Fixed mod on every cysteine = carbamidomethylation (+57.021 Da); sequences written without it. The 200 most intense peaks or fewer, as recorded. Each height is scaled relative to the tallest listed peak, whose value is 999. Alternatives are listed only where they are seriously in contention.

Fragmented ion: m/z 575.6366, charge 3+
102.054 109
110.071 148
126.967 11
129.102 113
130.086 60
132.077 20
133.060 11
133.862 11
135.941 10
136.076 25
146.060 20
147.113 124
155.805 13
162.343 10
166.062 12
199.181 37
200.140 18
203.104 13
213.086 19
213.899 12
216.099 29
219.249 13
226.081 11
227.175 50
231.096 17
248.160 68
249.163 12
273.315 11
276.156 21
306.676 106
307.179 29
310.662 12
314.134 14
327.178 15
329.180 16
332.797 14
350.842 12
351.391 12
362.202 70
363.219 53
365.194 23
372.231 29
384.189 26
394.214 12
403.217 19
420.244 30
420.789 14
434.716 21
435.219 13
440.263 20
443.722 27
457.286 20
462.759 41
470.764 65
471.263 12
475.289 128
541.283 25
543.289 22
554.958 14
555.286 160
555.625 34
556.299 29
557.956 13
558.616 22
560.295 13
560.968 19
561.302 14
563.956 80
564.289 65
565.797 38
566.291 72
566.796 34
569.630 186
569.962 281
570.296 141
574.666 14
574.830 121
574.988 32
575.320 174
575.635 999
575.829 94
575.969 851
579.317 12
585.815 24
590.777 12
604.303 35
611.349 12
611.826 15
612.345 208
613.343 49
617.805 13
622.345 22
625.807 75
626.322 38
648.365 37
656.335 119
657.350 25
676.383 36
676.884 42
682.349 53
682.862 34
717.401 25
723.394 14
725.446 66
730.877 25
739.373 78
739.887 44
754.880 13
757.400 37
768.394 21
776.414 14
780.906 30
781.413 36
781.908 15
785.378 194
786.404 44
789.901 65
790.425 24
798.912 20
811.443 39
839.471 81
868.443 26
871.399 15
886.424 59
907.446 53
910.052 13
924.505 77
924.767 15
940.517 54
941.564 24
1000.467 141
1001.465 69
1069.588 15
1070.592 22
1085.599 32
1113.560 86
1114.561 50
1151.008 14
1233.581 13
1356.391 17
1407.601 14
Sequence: (+42.01)-RQLDTETNLHLNTK (99%)
Mods: acetylation on the N-terminus
Monoisotopic mass: 1723.8853 Da
Mass error: +1.5 ppm
Backbone bonds with an ion: 12 of 13
Source protein: Nucleoprotein TPR (TPR, P12270)
Residues: 878-891
Protein's organism: Homo sapiens
Measured neutral mass: 1723.888 Da
Ions assigned:
prec+++	575.635
prec+++ 13C	575.969
prec-NH3+++	569.962
y5	612.345
b6	785.378
prec-H2O+++	569.630
b4	555.286
immonium H	110.071
b8	1000.467
prec-NH3+++ 13C	570.296
y4	475.289
y1	147.113
b5	656.335
y1-H2O	129.102
immonium E	102.054
y5++	306.676
b9	1113.560
y7	839.471
b12++	739.373
b10++	625.807
y3	362.202
b8 13C	1001.465
y2	248.160
b13++	789.901
y8++	470.764
y1-NH3	130.086
b7	886.424
y8	940.517
y6++	363.219
b11++	682.349
b9 13C	1114.561
y7++	420.244
internal-TN	216.099
y5++ 13C	307.179
b7++	443.722
b6-H2O++	384.189
y10++	585.815
internal-NLH	365.194
b7-H2O++	434.716
b3	440.263
internal-TE-H2O	213.086
internal-TE	231.096
internal-TNL	329.180
b2	327.178
b7-H2O++ 13C	435.219
internal-TE-CO	203.104
y13-H2O++	754.880
b10-NH3	1233.581
y8++ 13C	471.263
y2 13C	249.163

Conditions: The sample was taken from Homo sapiens. Peptides were produced with trypsin as the protease. Which fragmentation method? HCD.